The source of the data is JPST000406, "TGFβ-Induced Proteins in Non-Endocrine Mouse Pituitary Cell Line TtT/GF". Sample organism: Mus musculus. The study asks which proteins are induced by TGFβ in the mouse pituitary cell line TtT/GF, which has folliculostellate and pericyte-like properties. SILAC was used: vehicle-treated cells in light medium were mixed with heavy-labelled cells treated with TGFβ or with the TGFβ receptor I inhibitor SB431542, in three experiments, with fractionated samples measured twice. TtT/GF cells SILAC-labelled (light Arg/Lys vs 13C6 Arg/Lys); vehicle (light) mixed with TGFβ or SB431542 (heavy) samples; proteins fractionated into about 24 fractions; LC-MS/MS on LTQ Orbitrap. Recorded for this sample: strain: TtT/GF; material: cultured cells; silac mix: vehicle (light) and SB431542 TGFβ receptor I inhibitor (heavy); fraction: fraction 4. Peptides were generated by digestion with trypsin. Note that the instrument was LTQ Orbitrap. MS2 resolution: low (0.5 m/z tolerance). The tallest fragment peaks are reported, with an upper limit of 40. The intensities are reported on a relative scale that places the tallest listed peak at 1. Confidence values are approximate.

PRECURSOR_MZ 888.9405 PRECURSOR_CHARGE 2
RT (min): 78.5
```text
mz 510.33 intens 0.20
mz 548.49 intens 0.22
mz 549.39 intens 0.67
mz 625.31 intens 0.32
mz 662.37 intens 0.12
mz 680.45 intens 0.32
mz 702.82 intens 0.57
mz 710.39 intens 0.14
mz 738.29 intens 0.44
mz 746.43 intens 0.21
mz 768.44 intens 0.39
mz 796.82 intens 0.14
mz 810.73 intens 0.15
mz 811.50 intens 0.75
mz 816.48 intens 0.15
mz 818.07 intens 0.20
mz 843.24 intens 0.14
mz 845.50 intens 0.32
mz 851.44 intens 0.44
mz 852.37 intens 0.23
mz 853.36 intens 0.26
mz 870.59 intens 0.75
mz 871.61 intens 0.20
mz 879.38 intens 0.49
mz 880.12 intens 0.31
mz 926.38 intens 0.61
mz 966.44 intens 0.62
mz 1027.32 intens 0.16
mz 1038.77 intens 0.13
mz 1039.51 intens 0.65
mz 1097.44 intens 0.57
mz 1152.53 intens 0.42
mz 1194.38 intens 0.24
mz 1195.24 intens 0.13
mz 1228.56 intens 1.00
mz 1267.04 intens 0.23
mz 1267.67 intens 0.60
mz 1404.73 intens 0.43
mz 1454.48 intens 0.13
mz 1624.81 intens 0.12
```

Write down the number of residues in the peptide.
16 residues in total.

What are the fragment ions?
- 549.39: y5
- 680.45: y6 +M
- 811.50: y7 +M
- 926.38: y8 +D
- 1039.51: y9 +L
- 1152.53: y10 +I
- 1267.67: y11 +D
- 1404.73: y12 +H
- 702.82: y12++
- 768.44: y13++ +M
- 818.07: y14++ +V
- 853.36: y15++ +A
- 510.33: b5
- 625.31: b6 +D
- 738.29: b7 +I
- 851.44: b8 +L
- 966.44: b9 +D
- 1097.44: b10 +M
- 1228.56: b11 +M
- 1624.81: b15
- 662.37: y6-H2O
- 710.39: a7
- 880.12: precursor-H2O++
- 852.37: b8 M+1

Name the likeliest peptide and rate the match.
AAVMHDILDMMPEGIK[Label:13C(6)]
Match confidence: 99%

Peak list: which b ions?
b5, b6, b7, b8, b9, b10, b11 and b15.

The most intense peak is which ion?
The peak at m/z 1228.56 comes from b11, that is, the first 11 residues (AAVMHDILDMM), charge 1+.

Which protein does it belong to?
Pre-mRNA-processing-splicing factor 8 (Prpf8, Q99PV0), residues 687 to 702.